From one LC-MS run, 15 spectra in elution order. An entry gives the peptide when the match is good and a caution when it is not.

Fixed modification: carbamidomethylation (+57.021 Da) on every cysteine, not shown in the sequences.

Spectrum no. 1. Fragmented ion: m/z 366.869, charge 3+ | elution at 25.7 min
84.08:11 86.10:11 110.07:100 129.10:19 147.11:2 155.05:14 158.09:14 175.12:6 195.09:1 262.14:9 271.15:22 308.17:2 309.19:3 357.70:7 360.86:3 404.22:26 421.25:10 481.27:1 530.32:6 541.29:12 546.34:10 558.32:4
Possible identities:
- HGILHHSAAR	confident
Modified residues: none; Cleavages seen: 7 of 9; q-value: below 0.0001; From protein: Histone deacetylase family protein (PP_4764, Q88DQ9); Measured neutral mass: 1097.585 Da; Order taken from the database: S7-A9
Fragment annotation: 86.10: imm L/I, 110.07: imm H, 158.09: y1-NH3, 175.12: y1, 195.09: b2, 262.14: y5-H2O++, 271.15: y5++, 308.17: b3, 360.86: prec-H2O+++, 404.22: y4, 421.25: b4, 481.27: y9++, 530.32: a5, 541.29: y5, 558.32: b5

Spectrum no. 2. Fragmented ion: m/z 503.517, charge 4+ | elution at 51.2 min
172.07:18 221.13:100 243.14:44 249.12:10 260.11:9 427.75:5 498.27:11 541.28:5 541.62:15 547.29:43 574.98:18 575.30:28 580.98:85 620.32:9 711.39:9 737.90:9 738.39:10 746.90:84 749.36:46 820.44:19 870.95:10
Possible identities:
- GGGVTFAARPQDHSQKLNK	fairly confident
Modified residues: none; Cleavages seen: 6 of 18; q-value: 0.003; From protein: Large ribosomal subunit protein uL4 (rplD, Q88QN4); Measured neutral mass: 2010.039 Da; Order taken from the database: A8-D12, H13-K19
Fragment annotation: 172.07: b3, 221.13: internal TF-CO, 243.14: y2-H2O, 249.12: internal TF, 427.75: y7++, 498.27: y13+++, 547.29: y14+++, 580.98: y15+++, 711.39: y12++, 737.90: y13-H2O++, 738.39: y13-NH3++, 746.90: y13++, 820.44: y14++, 870.95: y15++

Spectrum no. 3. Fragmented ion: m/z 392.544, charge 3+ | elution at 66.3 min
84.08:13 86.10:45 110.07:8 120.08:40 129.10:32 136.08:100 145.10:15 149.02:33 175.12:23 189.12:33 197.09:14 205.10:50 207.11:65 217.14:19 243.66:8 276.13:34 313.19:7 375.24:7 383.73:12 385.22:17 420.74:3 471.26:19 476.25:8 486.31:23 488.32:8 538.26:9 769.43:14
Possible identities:
- AYTASGHLLSR	confident
Modified residues: none; Cleavages seen: 7 of 10; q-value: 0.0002; From protein: 5-oxoprolinase subunit A 2 (pxpA2, Q88E89); Measured neutral mass: 1174.610 Da; Order taken from the database: A1-Y2, S5-G6, L9-S10
Fragment annotation: 86.10: imm L/I, 110.07: imm H, 136.08: imm Y, 175.12: y1, 207.11: a2, 313.19: y5++, 375.24: y3, 385.22: y7++, 420.74: y8++, 471.26: y9++, 488.32: y4, 769.43: y7

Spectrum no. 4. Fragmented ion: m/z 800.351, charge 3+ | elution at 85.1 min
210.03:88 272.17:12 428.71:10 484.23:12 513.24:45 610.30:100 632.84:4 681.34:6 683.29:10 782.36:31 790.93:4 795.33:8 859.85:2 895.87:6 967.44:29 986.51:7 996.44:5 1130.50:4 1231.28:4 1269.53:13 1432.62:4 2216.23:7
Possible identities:
- RHEEMVGQYGSEGEEAPPPHY	fairly confident
Modified residues: none; Cleavages seen: 9 of 20; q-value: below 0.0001; From protein: Protein SlyX homolog (slyX, Q88NJ9); Measured neutral mass: 2398.031 Da; Order taken from the database: R1-M5, G7-Q8, G10-E12, G13-E14, P18-Y21
Fragment annotation: 484.23: b8++, 513.24: y4, 610.30: y5, 681.34: y6, 683.29: b5, 782.36: b6, 795.33: b14++, 859.85: b15++, 967.44: b8, 996.44: y9, 1130.50: b9, 1269.53: y12, 1432.62: y13

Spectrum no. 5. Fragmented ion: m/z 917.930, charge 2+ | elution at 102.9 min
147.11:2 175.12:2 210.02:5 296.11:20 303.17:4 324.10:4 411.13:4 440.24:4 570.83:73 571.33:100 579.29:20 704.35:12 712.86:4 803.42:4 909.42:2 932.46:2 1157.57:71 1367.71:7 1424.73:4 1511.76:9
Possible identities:
- CYSGPLPQEVTYHQR	confident
Modified residues: only the fixed ones; Cleavages seen: 10 of 14; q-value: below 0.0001; From protein: Flagellar brake protein YcgR (ycgR, Q88EQ6); Measured neutral mass: 1833.845 Da; Order taken from the database: C1-Y2, P5-L6, P7-Q8, T11-Y12
Fragment annotation: 175.12: y1, 296.11: a2, 303.17: y2, 324.10: b2, 411.13: b3, 440.24: y3, 579.29: y9++, 704.35: y5, 712.86: y12++, 803.42: y6, 909.42: prec-NH3++, 932.46: y7, 1157.57: y9, 1367.71: y11, 1424.73: y12, 1511.76: y13

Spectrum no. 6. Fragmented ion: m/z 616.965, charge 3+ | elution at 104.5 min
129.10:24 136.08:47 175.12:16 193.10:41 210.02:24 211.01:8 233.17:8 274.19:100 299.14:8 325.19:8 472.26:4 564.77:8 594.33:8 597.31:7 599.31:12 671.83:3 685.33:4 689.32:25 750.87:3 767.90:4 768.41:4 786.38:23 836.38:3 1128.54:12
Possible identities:
- GYQSATIDNITSHAGTGR	fairly confident
Modified residues: none; Cleavages seen: 7 of 17; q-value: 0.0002; From protein: HTH tetR-type domain-containing protein (PP_1941, Q88LJ1); Measured neutral mass: 1847.873 Da; Order taken from the database: G1-Q3, S4-A5, T6-I7, N9-I10, S12-G17
Fragment annotation: 136.08: imm Y, 175.12: y1, 193.10: a2, 564.77: y11++, 671.83: y13++, 685.33: y7, 750.87: y15++, 786.38: y8, 836.38: b8, 1128.54: y11

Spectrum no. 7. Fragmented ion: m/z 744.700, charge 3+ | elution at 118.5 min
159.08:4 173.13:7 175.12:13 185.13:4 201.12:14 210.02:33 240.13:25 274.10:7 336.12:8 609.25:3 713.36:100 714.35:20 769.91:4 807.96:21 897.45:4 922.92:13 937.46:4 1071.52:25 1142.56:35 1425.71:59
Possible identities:
- ASVTGDYLPSVASSTGEQHAVR	fairly confident
Modified residues: none; Cleavages seen: 8 of 21; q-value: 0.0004; From protein: Aminotransferase (PP_3361, Q88HJ5); Measured neutral mass: 2231.078 Da; Order taken from the database: A1-S2, V3-T4, G5-Y7, P9-V11, T15-V21
Fragment annotation: 159.08: b2, 173.13: internal VT-CO, 175.12: y1, 201.12: internal VT, 240.13: b3-H2O, 274.10: internal TGD, 336.12: internal GDY, 713.36: y14++, 769.91: y15++, 897.45: y8, 937.46: y18++, 1071.52: y10, 1142.56: y11, 1425.71: y14

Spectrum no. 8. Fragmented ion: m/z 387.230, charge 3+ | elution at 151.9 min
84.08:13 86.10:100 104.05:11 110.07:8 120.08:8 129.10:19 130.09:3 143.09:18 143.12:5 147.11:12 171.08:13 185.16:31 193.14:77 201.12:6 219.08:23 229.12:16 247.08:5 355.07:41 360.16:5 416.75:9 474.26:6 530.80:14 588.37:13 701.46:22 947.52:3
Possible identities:
- VLDMLEKLAK	confident
Modified residues: none; Cleavages seen: 6 of 9; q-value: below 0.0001; From protein: Chaperone protein HtpG (htpG, Q88FB9); Measured neutral mass: 1158.668 Da; Order taken from the database: E6-A9
Fragment annotation: 84.08: imm K-NH3, 86.10: imm L/I, 104.05: imm M, 129.10: y1-H2O, 130.09: y1-NH3, 147.11: y1, 185.16: a2, 201.12: y2-NH3, 219.08: internal DM-CO, 229.12: internal LD, 247.08: internal DM, 360.16: internal LDM, 416.75: y7++, 474.26: y8++, 530.80: y9++, 588.37: y5, 701.46: y6, 947.52: y8

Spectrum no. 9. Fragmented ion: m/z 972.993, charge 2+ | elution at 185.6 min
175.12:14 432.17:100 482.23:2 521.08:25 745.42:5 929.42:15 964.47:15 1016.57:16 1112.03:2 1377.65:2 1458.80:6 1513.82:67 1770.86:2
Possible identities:
- RCDPATLDASLSQLIER	fairly confident
Modified residues: only the fixed ones; Cleavages seen: 4 of 16; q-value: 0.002; From protein: aconitate hydratase (acnA-II, Q88KF4); Measured neutral mass: 1943.971 Da; Order taken from the database: R1-D3, P4-D8, A9-L11, S12-E16
Fragment annotation: 175.12: y1, 432.17: b3, 745.42: y6, 929.42: b8, 964.47: prec-NH3++, 1016.57: y9, 1513.82: y14, 1770.86: b16

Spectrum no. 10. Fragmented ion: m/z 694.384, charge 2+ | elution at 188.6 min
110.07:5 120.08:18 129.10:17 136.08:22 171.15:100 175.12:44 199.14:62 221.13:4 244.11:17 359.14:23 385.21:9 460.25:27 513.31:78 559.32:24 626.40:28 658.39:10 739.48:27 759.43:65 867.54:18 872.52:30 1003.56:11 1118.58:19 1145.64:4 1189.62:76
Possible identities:
- VVADMLTVVGIDR	confident
Modified residues: none; Cleavages seen: 9 of 12; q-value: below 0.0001; From protein: Ribose-phosphate pyrophosphokinase (prs, Q88PX6); Measured neutral mass: 1386.753 Da; Order taken from the database: G10-D12
Fragment annotation: 171.15: a2, 175.12: y1, 199.14: b2, 385.21: b4, 460.25: y4, 559.32: y5, 658.39: y6, 759.43: y7, 872.52: y8, 1003.56: y9, 1118.58: y10, 1189.62: y11
Probably mixed in: GWDYQLLPIQR (2+), giving 244.11: b2, 359.14: b3, 513.31: y4, 626.40: y5, 739.48: y6, 867.54: y7

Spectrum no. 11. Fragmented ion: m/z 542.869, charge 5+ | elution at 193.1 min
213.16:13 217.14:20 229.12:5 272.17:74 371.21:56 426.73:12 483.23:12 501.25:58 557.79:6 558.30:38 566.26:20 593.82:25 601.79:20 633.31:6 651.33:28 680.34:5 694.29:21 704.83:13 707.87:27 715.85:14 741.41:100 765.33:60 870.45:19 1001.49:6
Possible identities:
- NAHNADAALSTTLANMLMEPGHFRK	fairly confident
Modified residues: none; Cleavages seen: 9 of 24; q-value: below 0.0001; From protein: Uncharacterized protein (PP_4954, Q88D73); Measured neutral mass: 2709.309 Da; Order taken from the database: N1-A7, L9-S10, T11-L13, N15-M16, P20-K25
Fragment annotation: 371.21: y6++, 426.73: y7-H2O++, 483.23: b10++, 501.25: y8++, 557.79: y9++, 680.34: y11++, 694.29: b7, 715.85: y12++, 741.41: y6, 765.33: b8, 870.45: y7, 1001.49: y8

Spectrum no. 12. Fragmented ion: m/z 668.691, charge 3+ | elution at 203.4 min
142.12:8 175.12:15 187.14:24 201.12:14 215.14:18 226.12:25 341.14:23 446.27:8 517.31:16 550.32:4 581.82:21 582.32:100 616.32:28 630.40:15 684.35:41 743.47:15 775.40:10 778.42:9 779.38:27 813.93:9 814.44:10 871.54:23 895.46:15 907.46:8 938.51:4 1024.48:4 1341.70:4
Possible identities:
- LTYATLGTYLKYPWSAR	confident
Modified residues: none; Cleavages seen: 7 of 16; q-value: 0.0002; From protein: Deoxyguanosinetriphosphate triphosphohydrolase-like protein (dgt, Q88L33); Measured neutral mass: 2003.051 Da; Order taken from the database: L1-T2, T5-L6, G7-K11, P13-A16
Fragment annotation: 175.12: y1, 187.14: a2, 215.14: b2, 616.32: y5, 778.42: y13++, 779.38: y6, 813.93: y14++, 814.44: y14++ M+1, 895.46: y15++, 1341.70: y11

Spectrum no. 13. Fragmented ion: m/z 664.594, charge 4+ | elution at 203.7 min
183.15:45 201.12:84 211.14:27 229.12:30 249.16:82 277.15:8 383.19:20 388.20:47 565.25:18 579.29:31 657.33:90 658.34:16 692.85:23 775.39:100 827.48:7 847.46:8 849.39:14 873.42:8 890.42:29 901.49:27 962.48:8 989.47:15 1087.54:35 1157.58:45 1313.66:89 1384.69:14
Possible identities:
- LYADKGWQPIVAPEMEFYLTKR	tentative
Measured neutral mass: 2654.347 Da
Fragment annotation: 249.16: a2, 277.15: b2, 657.33: y10++, 692.85: y11++, 827.48: y6, 847.46: y14++, 962.48: b8, 1313.66: y10, 1384.69: y11

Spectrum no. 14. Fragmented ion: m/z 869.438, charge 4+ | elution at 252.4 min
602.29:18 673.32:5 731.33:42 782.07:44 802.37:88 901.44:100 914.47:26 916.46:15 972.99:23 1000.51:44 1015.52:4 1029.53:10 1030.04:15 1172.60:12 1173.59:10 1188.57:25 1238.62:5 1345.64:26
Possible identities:
- LMRDEGLVTSNEPFKNLLTQGMVVAETYYR	fairly confident
Modified residues: none; Cleavages seen: 13 of 29; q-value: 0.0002; From protein: Leucine--tRNA ligase (leuS, Q88DN1); Measured neutral mass: 3473.723 Da; Order taken from the database: L1-V8, S10-E12, P13-N16, T19-Q20, T27-R30
Fragment annotation: 602.29: y4, 673.32: b12++, 731.33: y5, 782.07: b21+++, 802.37: y6, 901.44: y7, 914.47: b8, 916.46: b16++, 972.99: b17++, 1000.51: y8, 1015.52: b9, 1029.53: b18++, 1172.60: b21++, 1188.57: y10, 1345.64: b12

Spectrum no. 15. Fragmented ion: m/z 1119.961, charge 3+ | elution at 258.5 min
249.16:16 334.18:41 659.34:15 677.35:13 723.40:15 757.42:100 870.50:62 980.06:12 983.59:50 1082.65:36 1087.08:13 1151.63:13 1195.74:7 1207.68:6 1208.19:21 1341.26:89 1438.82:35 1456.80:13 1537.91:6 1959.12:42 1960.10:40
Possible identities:
- YLGLTEPGIIAAEAPNPIVNELVILPDIEKR	fairly confident
Modified residues: none; Cleavages seen: 10 of 30; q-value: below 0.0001; From protein: AMP nucleosidase (PP_3662, Q88GQ6); Measured neutral mass: 3356.861 Da; Order taken from the database: Y1-G3, L4-E6, P7-I9, I10-A14, P15-V19, N20-E21, P26-R31
Fragment annotation: 249.16: a2, 334.18: b3, 659.34: b6-H2O, 677.35: b6, 757.42: y6, 870.50: y7, 980.06: y17++, 983.59: y8, 1082.65: y9, 1195.74: y10, 1207.68: y22++, 1341.26: y25++, 1438.82: y12, 1959.12: y17

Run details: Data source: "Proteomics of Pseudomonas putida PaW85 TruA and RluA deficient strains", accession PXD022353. Species of origin: Pseudomonas putida KT2440. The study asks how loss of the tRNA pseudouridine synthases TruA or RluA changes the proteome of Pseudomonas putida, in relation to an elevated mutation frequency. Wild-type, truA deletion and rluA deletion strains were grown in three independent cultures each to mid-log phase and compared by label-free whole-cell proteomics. Conditions of this sample: strain: PaW85 (KT2440 isogenic); material: whole cells; genotype: truA deletion; medium: M9 glucose + casamino acids; time: mid-log phase. Proteins were subjected to digestion with trypsin. What were the spectra measured on? LTQ Orbitrap XL.